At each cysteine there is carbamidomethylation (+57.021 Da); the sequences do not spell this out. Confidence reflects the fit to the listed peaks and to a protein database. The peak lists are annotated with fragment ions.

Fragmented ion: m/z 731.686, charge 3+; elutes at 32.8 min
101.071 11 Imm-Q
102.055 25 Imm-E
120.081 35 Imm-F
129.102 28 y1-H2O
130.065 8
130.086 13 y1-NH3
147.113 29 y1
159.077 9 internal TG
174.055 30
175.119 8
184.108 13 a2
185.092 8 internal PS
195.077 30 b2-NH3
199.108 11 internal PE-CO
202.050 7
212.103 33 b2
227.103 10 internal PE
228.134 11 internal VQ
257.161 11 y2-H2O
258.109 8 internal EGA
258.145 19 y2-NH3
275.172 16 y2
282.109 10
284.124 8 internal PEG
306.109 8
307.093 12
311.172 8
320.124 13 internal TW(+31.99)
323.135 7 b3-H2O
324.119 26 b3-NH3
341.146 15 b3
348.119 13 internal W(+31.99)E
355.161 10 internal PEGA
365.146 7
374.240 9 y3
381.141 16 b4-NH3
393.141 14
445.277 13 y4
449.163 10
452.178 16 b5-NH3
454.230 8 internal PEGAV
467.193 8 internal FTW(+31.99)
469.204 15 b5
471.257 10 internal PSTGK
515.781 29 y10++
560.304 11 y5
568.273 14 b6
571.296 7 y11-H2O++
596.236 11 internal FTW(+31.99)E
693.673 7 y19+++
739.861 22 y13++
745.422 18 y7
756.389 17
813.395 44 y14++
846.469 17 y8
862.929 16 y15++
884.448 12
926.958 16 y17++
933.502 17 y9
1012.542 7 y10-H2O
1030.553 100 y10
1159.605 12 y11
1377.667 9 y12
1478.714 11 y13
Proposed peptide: NPEGAVFTW(+31.99)EPSTGKDAVQK, very likely
Elemental formula: C96H145N25O34; Calculated monoisotopic mass: 2192.0386 Da

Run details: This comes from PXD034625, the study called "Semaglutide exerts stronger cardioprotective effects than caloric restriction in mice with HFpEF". The sample originates from Mus musculus. Recorded for this sample: material: blood plasma. The protein sample was treated with trypsin for digestion. Precursors were fragmented using HCD.